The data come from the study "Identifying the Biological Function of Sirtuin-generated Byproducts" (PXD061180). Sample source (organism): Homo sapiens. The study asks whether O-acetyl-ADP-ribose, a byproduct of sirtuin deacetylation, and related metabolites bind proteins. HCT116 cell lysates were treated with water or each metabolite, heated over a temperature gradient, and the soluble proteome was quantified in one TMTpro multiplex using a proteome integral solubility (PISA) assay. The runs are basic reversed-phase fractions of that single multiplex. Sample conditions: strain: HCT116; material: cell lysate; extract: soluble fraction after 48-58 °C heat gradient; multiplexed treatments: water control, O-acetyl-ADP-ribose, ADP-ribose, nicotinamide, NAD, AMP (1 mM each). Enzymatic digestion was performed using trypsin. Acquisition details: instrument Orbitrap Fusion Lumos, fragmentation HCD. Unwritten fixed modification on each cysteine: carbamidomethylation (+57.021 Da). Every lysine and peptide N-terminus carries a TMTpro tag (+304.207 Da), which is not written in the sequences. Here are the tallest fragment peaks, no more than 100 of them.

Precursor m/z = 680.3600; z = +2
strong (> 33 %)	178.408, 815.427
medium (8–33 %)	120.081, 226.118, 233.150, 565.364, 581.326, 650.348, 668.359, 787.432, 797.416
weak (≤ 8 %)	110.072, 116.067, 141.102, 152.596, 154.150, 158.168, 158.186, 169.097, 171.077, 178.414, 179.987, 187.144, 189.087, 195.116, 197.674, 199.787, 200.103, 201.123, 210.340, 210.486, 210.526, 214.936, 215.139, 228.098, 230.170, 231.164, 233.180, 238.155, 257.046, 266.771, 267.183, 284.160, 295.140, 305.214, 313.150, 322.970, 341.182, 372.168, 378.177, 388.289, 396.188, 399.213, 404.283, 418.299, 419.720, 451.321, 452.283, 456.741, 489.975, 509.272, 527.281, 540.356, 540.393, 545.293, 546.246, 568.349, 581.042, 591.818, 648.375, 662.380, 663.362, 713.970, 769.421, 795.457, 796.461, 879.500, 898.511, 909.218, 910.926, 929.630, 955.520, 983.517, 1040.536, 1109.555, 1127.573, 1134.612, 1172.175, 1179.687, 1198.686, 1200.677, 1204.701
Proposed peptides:
* FESFPAGSTL (0.99)
Mods: only the fixed ones
Formula: C57[13C]7H95N11[15N]2O19
Calculated monoisotopic mass: 1358.7043 Da
Precursor mass error: +0.9 ppm
Share of listed intensity explained: 45%
Bonds covered: 7 of 9
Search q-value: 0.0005
Precursor neutral mass: 1358.705 Da
Termini: one end was not made by the enzyme
Order not shown by the fragments: P5-A6, T9-L10
Fragment assignments:
- 815.427: b4
- 668.359: b3
- 787.432: a4
- 797.416: b4-H2O
- 120.081: imm(F)
- 226.118: internal PAG
- 650.348: b3-H2O
- 581.326: b2
- 233.150: y2
- 215.139: y2-H2O
- 983.517: b6
- 452.283: b1
- 545.293: y6
- 305.214: tag ion
- 1040.536: b7
- 313.150: internal PAGS
- 1127.573: b8
- 1109.555: b8-H2O
- 955.520: a6
- 527.281: y6-H2O